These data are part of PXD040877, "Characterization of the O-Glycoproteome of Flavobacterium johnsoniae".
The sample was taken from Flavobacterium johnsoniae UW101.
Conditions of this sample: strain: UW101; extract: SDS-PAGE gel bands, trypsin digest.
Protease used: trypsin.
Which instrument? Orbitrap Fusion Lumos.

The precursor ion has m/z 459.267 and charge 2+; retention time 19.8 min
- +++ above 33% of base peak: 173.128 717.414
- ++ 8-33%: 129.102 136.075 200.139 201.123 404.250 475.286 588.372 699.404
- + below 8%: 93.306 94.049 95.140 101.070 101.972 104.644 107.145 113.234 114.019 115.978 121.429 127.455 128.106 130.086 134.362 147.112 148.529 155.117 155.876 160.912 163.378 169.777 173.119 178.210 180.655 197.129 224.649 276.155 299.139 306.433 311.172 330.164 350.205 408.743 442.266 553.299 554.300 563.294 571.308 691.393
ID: TVEIAKEK - 0.99
Mods: none
Chemical formula: C40H72N10O14
Intensity explained: 74%
Cleavages seen: 7 of 7
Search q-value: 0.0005
Source protein: Candidate beta-glycosyltransferase Glycosyltransferase family 2 (Fjoh_2521, A5FGW4)
Location: 41-48
Measured neutral mass: 916.519 Da
Residues whose order the peaks leave open: none
What each peak is: 173.128 a2, 717.414 y6, 129.102 y1-H2O, 201.123 b2, 588.372 y5, 475.286 y4, 699.404 y6-H2O, 200.139 internal AK, 404.250 y3, 147.112 y1, 350.205 y6-H2O 2+, 442.266 internal EIAK, 408.743 y7 2+, 276.155 y2, 330.164 b3, 130.086 y1-NH3